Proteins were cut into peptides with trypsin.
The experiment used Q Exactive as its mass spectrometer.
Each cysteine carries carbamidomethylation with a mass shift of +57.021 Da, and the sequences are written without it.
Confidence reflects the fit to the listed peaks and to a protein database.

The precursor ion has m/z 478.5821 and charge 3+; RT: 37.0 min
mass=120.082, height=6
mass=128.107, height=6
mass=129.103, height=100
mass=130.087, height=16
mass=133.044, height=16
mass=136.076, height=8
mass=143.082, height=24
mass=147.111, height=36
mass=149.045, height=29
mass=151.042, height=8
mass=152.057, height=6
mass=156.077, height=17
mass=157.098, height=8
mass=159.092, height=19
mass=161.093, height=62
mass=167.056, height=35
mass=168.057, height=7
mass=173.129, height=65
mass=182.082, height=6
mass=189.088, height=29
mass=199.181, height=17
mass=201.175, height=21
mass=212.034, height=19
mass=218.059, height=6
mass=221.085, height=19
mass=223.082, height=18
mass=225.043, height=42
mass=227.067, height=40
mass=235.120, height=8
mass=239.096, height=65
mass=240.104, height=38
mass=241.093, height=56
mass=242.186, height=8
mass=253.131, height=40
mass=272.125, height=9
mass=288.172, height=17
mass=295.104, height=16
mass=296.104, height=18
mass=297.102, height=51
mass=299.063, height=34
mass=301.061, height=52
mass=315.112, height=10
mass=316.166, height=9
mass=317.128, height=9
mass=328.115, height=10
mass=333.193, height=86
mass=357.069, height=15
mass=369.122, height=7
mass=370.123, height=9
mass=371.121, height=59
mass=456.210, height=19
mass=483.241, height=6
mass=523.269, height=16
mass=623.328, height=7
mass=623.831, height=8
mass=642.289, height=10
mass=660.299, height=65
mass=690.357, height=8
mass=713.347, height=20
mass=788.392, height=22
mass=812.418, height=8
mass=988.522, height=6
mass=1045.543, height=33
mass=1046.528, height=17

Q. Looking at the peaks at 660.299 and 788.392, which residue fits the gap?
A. The gap is 128.093, which matches lysine (K), residue mass 128.095.

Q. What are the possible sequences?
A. TSTVGSIKPDDWK, confident

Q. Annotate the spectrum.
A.
- y1-H2O, 129.10
- y2, 333.19
- y5, 660.30
- a2, 161.09
- y1, 147.11
- y9, 1045.54
- b2, 189.09
- y6, 788.39
- internal KPDD, 456.21
- W immonium, 159.09
- y1-NH3, 130.09
- y9²⁺, 523.27
- internal PDD, 328.12
- y5-H2O, 642.29
- b3-H2O, 272.13
- y2-NH3, 316.17
- y11²⁺ iso1, 623.83
- y11²⁺, 623.33
- y8, 988.52

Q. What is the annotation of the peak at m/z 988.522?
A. m/z 988.522 is identified as y8, representing the last 8 residues (SIKPDDWK), charge 1+.